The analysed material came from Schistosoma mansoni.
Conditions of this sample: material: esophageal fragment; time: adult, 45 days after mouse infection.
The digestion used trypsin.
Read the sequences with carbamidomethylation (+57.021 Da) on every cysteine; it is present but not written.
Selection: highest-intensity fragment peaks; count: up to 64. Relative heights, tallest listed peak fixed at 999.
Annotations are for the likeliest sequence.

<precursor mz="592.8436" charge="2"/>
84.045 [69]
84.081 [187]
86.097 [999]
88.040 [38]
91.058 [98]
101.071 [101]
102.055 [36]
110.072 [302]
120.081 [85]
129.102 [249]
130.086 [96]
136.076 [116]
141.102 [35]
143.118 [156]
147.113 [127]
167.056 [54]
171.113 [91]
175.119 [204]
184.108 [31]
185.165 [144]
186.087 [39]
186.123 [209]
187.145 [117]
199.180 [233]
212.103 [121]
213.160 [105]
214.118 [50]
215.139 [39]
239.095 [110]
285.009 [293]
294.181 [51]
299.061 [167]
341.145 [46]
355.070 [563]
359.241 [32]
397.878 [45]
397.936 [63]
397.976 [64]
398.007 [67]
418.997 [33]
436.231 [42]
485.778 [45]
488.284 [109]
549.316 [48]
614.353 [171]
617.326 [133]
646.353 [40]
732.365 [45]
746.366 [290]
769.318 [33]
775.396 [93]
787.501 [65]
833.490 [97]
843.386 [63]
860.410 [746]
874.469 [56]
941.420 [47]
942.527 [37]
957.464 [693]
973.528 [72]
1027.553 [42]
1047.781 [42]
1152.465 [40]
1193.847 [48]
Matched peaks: 86.097 is Imm-L/I | 110.072 is Imm-H | 129.102 is y1-H2O | 84.081 is Imm-K-NH3 | 147.113 is y1 | 187.145 is a2 | 101.071 is Imm-Q | 833.490 is y7 | 130.086 is y1-NH3 | 120.081 is Imm-F | 84.045 is Imm-Q-NH3 | 294.181 is y2 | 485.778 is y8++ | 436.231 is int IHGQ | 215.139 is b2
Top hit: TIHGQIIQFK (confidence 0.90)
PTMs: none
Chemical formula: C55H89N15O14
Calculated monoisotopic mass: 1183.6713 Da
Bond coverage: 4 of 9
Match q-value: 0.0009
Measured neutral mass: 1183.673 Da